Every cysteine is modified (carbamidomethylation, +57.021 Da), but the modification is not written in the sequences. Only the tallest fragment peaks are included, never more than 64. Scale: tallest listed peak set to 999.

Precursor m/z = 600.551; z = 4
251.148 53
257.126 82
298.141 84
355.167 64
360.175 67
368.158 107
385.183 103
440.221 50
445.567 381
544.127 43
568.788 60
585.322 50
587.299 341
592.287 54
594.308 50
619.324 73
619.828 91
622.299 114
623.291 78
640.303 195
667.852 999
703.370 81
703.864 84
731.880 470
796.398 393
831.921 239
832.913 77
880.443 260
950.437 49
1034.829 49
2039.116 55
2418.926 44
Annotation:
- y(10)++, 619.324
- y(11)++, 667.852
- y(11)+++, 445.567
- y(12)++, 703.370
- y(13)++, 731.880
- y(14)++, 796.398
- y(15)++, 831.921
- y(16)++, 880.443
- y(16)+++, 587.299
- b(2), 257.126
- b(3), 385.183
- b(6), 640.303
- b(3)-NH3, 368.158
- b(6)-H2O, 622.299
- internal PAE, 298.141
- y(10)++ iso1, 619.828
What it could be:
1. QQQPGTPAEGAPQQEQAQRPPR (0.90)
Theoretical neutral mass: 2398.1738 Da | Protein match: OB-fold nucleic acid binding domain protein (MXAN_2808, Q1D8J8) | Residues: 384-405 | Taxon: Myxococcus xanthus | Neutral mass: 2398.175 Da | Order not fixed by the main ion series: P4-T6, Q13-R22

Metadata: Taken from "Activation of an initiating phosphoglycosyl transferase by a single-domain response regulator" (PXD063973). Sample origin: Myxococcus xanthus DK 1622. Sample details: strain: DK1622 background; material: cells. Digestion was done with trypsin. Setup: Orbitrap Exploris 480, HCD.